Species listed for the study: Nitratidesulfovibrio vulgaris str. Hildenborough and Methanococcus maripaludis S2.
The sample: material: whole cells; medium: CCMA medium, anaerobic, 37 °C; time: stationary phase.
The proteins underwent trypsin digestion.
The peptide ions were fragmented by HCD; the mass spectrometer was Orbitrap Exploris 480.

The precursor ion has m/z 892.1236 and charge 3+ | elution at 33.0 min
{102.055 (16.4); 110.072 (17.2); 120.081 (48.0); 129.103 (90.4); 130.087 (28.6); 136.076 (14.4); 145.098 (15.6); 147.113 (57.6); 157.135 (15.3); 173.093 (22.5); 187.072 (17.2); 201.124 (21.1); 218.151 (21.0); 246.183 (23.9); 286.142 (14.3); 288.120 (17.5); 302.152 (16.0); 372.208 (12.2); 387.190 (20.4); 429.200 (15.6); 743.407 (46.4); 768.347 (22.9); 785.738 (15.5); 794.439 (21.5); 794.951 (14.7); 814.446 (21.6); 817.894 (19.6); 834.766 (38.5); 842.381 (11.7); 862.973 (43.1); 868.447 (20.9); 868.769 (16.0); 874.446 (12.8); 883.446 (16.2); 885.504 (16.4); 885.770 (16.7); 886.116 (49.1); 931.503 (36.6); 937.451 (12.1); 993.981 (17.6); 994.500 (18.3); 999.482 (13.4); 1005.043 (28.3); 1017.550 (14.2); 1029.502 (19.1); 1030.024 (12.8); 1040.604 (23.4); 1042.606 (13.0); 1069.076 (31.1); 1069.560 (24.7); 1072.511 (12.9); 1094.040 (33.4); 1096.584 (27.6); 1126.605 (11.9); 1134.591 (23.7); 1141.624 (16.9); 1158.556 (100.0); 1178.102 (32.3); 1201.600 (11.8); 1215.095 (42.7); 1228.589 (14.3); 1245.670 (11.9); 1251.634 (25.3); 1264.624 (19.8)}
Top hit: ATFSMQFHHYERVPAALAEELVK (almost certain)
Matched intensity: 66% | Bond coverage: 18 of 22 | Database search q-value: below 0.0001 | Protein match: Elongation factor G (fusA, Q72CI3) | Neutral mass: 2673.349 Da
Peak annotations: 102.055 is immonium E; 110.072 is immonium H; 120.081 is immonium F; 129.103 is y1-H2O; 130.087 is y1-NH3; 136.076 is immonium Y; 145.098 is a2; 147.113 is y1; 173.093 is b2; 246.183 is y2; 302.152 is b3-H2O; 768.347 is b12++; 785.738 is y20+++; 794.439 is y14++; 817.894 is b13++; 834.766 is y21+++; 862.973 is y15++; 868.447 is y22+++; 886.116 is parent-H2O+++; 931.503 is y16++; 937.451 is b16++; 993.981 is b17++; 1005.043 is y17++; 1029.502 is b18++; 1040.604 is y10; 1069.076 is y18++; 1094.040 is b19++; 1134.591 is y19++; 1158.556 is b20++; 1178.102 is y20++; 1215.095 is b21++; 1251.634 is y21++; 1264.624 is b22++